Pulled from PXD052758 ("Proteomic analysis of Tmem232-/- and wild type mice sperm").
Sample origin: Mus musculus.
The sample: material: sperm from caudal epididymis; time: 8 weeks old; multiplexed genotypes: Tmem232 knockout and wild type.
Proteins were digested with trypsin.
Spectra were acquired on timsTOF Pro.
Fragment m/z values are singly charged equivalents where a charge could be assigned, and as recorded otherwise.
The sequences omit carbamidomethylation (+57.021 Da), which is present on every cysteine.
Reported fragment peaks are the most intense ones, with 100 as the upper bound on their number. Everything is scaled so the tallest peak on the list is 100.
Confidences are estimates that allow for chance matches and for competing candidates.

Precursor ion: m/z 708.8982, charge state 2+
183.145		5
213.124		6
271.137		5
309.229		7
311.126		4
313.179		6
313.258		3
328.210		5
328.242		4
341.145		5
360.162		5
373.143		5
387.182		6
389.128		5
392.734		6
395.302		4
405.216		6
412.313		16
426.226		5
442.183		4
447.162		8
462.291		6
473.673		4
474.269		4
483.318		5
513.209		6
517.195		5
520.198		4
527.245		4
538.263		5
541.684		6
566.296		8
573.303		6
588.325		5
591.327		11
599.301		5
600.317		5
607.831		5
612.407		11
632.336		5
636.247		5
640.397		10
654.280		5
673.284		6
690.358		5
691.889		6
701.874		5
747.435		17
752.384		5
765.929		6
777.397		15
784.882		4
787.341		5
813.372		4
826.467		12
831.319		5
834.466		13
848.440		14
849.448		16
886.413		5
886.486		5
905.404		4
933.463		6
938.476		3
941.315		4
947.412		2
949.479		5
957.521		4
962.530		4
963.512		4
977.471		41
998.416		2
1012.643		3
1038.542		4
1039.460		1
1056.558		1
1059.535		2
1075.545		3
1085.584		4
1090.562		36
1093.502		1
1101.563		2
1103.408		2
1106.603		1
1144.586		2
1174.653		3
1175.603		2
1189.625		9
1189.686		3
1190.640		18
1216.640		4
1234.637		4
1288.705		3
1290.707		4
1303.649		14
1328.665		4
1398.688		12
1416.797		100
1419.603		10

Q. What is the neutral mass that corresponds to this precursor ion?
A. Applying (m/z − 1.00728) × 2 yields 1415.782 Da.

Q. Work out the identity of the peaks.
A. 462.291 (y4) | 591.327 (y5 +E) | 777.397 (y7 +AD) | 848.440 (y8 +A) | 977.471 (y9 +E) | 1090.562 (y10 +L) | 1189.625 (y11 +V) | 1288.705 (y12 +V) | 640.397 (b6) | 826.467 (b8 +AD) | 1056.558 (b10 +ET) | 309.229 (b3-18) | 405.216 (b8-17^2) | 938.476 (b9-17) | 1038.542 (b10-18) | 612.407 (a6) | 1416.797 (parent)

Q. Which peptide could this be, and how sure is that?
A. KVVLEAADETTLK
Match confidence: 99%
Close rivals: none in contention

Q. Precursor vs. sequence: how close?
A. Error in ppm: -3.7 (calculated m/z 708.9009).

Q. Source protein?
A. Putative peptidyl-tRNA hydrolase PTRHD1 (Ptrhd1, D3Z4S3), residues 80 to 92.

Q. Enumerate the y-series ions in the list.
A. y4, y5, y7, y8, y9, y10, y11 and y12.